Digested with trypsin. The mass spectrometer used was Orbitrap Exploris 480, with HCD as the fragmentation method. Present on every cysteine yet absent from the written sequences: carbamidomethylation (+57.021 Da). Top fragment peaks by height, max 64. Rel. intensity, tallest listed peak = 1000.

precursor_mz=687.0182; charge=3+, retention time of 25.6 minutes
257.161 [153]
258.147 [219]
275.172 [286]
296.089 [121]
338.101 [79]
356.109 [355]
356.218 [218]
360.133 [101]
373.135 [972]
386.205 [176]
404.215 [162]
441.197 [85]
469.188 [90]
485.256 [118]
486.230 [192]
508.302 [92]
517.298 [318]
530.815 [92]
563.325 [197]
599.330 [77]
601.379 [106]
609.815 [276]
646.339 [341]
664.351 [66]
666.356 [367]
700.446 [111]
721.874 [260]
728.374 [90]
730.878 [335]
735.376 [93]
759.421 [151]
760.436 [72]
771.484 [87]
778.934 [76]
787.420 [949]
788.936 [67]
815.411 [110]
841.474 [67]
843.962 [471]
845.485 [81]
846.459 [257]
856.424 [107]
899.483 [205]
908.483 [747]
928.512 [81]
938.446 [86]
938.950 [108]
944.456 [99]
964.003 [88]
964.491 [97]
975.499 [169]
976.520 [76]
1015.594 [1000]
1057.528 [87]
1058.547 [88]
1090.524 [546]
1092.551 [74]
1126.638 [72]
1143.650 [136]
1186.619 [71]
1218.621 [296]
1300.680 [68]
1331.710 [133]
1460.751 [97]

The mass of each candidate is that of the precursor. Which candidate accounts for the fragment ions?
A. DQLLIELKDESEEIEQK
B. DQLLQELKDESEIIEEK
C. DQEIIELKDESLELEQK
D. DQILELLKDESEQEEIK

C. Match counts for b and y ions: 6 for A, 1 for B, 18 for C and 5 for D.

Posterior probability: 99%
Peaks accounted for: y2-H2O 257.161; y2-NH3 258.147; y2 275.172; b3-NH3 356.109; int EII 356.218; b3 373.135; y3-H2O 386.205; y3 404.215; y4 517.298; y10²⁺ 609.815; y5 646.339; y11²⁺ 666.356; y12-H2O²⁺ 721.874; y12²⁺ 730.878; y6 759.421; y13²⁺ 787.420; y14²⁺ 843.962; y7 846.459; y15-H2O²⁺ 899.483; y15²⁺ 908.483; y16-NH3²⁺ 964.003; y8 975.499; y9 1090.524; y10 1218.621; y11 1331.710; y12 1460.751